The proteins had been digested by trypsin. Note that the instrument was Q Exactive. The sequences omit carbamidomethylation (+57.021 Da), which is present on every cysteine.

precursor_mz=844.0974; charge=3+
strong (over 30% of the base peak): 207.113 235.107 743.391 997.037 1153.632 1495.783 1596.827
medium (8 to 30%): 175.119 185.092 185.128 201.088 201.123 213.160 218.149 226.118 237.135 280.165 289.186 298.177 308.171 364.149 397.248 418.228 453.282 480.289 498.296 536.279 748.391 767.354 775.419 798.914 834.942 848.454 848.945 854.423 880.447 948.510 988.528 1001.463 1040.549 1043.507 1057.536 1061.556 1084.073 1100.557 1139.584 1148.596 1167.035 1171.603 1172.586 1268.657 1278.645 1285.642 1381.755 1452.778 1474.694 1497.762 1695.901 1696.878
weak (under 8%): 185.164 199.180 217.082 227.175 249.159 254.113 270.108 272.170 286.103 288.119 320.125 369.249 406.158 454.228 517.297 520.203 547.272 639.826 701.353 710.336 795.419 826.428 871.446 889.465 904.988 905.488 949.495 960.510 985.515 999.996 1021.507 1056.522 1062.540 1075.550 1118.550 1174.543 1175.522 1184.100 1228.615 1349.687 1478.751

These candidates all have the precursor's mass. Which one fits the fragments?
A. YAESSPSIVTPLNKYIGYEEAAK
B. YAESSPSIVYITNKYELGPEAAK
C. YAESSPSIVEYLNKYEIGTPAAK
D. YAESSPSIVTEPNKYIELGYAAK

Candidate A. Matching the b and y ions to the spectrum gives 25 for A, 16 for B, 16 for C and 17 for D.

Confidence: secure
Peak identities: 185.092: int. SP, 185.164: int. IV-CO, 201.088: int. AE, 201.123: y(2)-NH3, 207.113: a(2), 213.160: int. IV, 217.082: int. ES, 218.149: y(2), 235.107: b(2), 270.108: int. AES-H2O, 280.165: int. PSI-H2O, 288.119: int. AES, 289.186: y(3), 298.177: int. PSI, 364.149: b(3), 418.228: y(4), 453.282: int. PLNK, 520.203: b(5)-H2O, 547.272: y(5), 710.336: y(6), 748.391: y(13)^2+, 767.354: y(7), 798.914: y(14)^2+, 848.454: y(15)^2+, 880.447: y(8), 904.988: y(16)^2+, 905.488: y(16)^2+ isotope, 948.510: y(17)^2+, 988.528: y(18)-NH3^2+, 997.037: y(18)^2+, 1040.549: y(19)^2+, 1043.507: y(9), 1075.550: y(20)-NH3^2+, 1084.073: y(20)^2+, 1139.584: y(21)-H2O^2+, 1148.596: y(21)^2+, 1171.603: y(10), 1184.100: y(22)^2+, 1285.642: y(11), 1478.751: y(13)-NH3, 1495.783: y(13), 1596.827: y(14), 1695.901: y(15)
Probably co-isolated: VHALDPDQLAAAVAAAR (2+, m/z 844.96): 175.119: y(1), 237.135: b(2), 308.171: b(3), 536.279: b(5), 1153.632: y(12), 1268.657: y(13), 1452.778: y(15)